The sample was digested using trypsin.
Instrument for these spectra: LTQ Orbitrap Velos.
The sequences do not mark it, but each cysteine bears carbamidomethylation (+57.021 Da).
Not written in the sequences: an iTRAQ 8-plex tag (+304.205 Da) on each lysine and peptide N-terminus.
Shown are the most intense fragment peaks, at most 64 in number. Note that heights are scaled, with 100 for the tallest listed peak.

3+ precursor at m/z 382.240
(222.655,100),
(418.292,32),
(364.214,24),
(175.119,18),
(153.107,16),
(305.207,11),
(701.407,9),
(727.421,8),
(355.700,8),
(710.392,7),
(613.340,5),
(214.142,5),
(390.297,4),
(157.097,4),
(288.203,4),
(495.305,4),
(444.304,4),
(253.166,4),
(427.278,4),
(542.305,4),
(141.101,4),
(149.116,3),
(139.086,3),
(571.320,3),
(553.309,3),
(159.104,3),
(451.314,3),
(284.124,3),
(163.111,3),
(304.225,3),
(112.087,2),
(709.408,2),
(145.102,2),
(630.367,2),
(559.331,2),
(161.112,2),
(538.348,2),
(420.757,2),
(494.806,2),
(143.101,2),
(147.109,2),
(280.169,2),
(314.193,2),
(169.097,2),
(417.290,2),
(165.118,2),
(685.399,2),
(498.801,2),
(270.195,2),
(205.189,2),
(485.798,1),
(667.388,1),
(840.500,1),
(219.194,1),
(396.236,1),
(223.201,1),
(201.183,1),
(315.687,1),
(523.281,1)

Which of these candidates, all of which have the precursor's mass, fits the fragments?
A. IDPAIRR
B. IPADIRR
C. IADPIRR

The answer is B. b and y ions with a match: 9 for A, 12 for B and 8 for C.

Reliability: 0.99
Fragment assignments: 222.655: y3++, 418.292: b1+, 364.214: y6++, 175.119: y1+, 701.407: b4+, 727.421: y6+, 355.700: y6-NH3++, 710.392: y6-NH3+, 613.340: y5-NH3+, 214.142: y3-NH3++, 390.297: a1+, 444.304: y3+, 427.278: y3-NH3+, 542.305: y4-NH3+, 141.101: internal PA-CO, 553.309: internal PADIR, 284.124: internal PAD, 112.087: immonium R-NH3, 709.408: y6-H2O+, 630.367: y5+, 559.331: y4+, 280.169: y4++, 314.193: y2-NH3+, 169.097: internal PA, 485.798: b6++, 315.687: y5++